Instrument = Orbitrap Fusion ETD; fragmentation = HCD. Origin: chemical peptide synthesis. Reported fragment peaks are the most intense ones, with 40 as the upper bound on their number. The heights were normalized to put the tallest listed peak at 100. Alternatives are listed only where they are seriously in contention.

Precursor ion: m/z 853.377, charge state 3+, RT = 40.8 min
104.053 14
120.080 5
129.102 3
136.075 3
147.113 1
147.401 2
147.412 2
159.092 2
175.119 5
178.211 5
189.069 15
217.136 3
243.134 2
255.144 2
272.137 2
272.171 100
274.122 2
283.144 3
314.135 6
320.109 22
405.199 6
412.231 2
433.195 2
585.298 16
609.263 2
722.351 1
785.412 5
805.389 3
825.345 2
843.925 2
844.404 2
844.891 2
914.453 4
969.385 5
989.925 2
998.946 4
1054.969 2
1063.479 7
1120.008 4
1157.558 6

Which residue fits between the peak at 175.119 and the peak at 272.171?
The spacing of 97.052 matches proline (P), whose residue mass is 97.053.

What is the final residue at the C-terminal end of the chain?
That is arginine (R).

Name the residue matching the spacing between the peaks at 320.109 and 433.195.
The gap is 113.086, which matches leucine or isoleucine (L/I), residue mass 113.084.

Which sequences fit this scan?
MGMIEEEESDHLGWESLPTDPR
Confidence: 99%

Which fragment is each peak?
175.119 [y1] | 272.171 [y2] | 585.298 [y5] | 785.412 [y7] | 914.453 [y8] | 1157.558 [y10] | 805.389 [y14^2] | 998.946 [y17^2] | 1120.008 [y19^2] | 189.069 [b2] | 320.109 [b3] | 433.195 [b4] | 255.144 [y2-17] | 405.199 [a4] | 243.134 [internal IE] | 314.135 [internal PTD] | 104.053 [immonium M] | 159.092 [immonium W]

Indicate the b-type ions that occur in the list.
b2, b3 and b4.

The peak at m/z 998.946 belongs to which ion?
Peak at m/z 998.946, assigned y17^2: the last 17 residues (EEESDHLGWESLPTDPR), charge 2+.

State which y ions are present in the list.
y1, y2, y5, y7, y8, y10, y14, y17 and y19.